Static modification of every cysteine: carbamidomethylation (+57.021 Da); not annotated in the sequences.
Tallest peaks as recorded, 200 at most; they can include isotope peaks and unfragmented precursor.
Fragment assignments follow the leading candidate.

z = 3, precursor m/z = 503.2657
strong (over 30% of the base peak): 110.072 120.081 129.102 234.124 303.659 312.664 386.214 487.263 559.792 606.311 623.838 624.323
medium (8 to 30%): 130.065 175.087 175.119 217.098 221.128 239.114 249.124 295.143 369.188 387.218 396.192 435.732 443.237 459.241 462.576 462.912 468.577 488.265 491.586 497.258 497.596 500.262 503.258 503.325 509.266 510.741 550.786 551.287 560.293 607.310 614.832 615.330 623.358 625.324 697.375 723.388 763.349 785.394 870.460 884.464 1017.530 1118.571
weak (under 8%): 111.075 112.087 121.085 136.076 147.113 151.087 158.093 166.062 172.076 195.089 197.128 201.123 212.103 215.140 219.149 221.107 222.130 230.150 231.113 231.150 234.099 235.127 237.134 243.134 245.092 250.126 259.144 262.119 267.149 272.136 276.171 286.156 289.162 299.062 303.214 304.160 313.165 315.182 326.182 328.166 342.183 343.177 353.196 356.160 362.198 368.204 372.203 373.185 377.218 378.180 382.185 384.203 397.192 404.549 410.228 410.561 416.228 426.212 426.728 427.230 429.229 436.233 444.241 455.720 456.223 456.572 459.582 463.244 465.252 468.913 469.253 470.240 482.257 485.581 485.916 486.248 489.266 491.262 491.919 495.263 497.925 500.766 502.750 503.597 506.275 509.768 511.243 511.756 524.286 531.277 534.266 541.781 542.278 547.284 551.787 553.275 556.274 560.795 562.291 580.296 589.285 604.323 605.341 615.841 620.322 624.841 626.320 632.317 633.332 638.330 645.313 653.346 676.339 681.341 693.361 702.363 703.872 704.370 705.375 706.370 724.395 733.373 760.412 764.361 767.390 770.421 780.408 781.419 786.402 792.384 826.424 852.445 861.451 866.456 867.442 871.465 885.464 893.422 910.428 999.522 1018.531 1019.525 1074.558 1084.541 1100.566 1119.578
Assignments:
175.119: y1
289.162: y2
386.214: y3
487.263: y4
624.323: y5
312.664: y5++
723.388: y6
362.198: y6++
870.460: y7
435.732: y7++
1017.530: y8
509.266: y8++
1118.571: y9
559.792: y9++
623.838: y10++
416.228: y10+++
697.375: y11++
465.252: y11+++
262.119: b2
491.262: b4
638.330: b5
785.394: b6
884.464: b7
158.093: y1-NH3
272.136: y2-NH3
368.204: y3-H2O
369.188: y3-NH3
469.253: y4-H2O
470.240: y4-NH3
606.311: y5-H2O
303.659: y5-H2O++
705.375: y6-H2O
353.196: y6-H2O++
852.445: y7-H2O
426.728: y7-H2O++
999.522: y8-H2O
500.262: y8-H2O++
1100.566: y9-H2O
550.786: y9-H2O++
614.832: y10-H2O++
245.092: b2-NH3
372.203: b3-H2O
373.185: b3-NH3
620.322: b5-H2O
767.390: b6-H2O
384.203: b6-H2O++
866.456: b7-H2O
867.442: b7-NH3
553.275: b9-NH3++
234.124: a2
497.258: prec-H2O+++
212.103: internal PN
221.128: internal TF-CO
230.150: internal KT
231.113: internal TF-H2O
237.134: internal VH
239.114: internal HT
249.124: internal TF
267.149: internal FF-CO
276.171: internal FK
295.143: internal FF
377.218: internal FKT
378.180: internal TFF-H2O
396.192: internal TFF
495.263: internal TFFV
524.286: internal FKTF
110.072: immonium H
112.087: immonium R-NH3
120.081: immonium F
111.075: immonium H isotope
121.085: immonium F isotope
222.130: internal TF-CO isotope
235.127: a2 isotope
250.126: internal TF isotope
304.160: y5-H2O++ isotope
313.165: y5++ isotope
387.218: y3 isotope
397.192: internal TFF isotope
427.230: y7-H2O++ isotope
436.233: y7++ isotope
488.265: y4 isotope
489.266: y4 2nd isotope
497.596: prec-H2O+++ isotope
500.766: y8-H2O++ isotope
509.768: y8++ isotope
551.287: y9-H2O++ isotope
551.787: y9-H2O++ 2nd isotope
560.293: y9++ isotope
560.795: y9++ 2nd isotope
607.310: y5-H2O isotope
615.330: y10-H2O++ isotope
625.324: y5 isotope
724.395: y6 isotope
786.402: b6 isotope
871.465: y7 isotope
885.464: b7 isotope
1018.531: y8 isotope
1019.525: y8 2nd isotope
1119.578: y9 isotope
Best match: NFKTFFVHTPNR [very high]
Calculated monoisotopic mass: 1506.7732 Da
Matched intensity: 72%
Cleavages seen: 11 of 11
Precursor neutral mass: 1506.775 Da

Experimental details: Organism of origin: Homo sapiens. Proteins were subjected to digestion with trypsin. Fragmentation was done with HCD.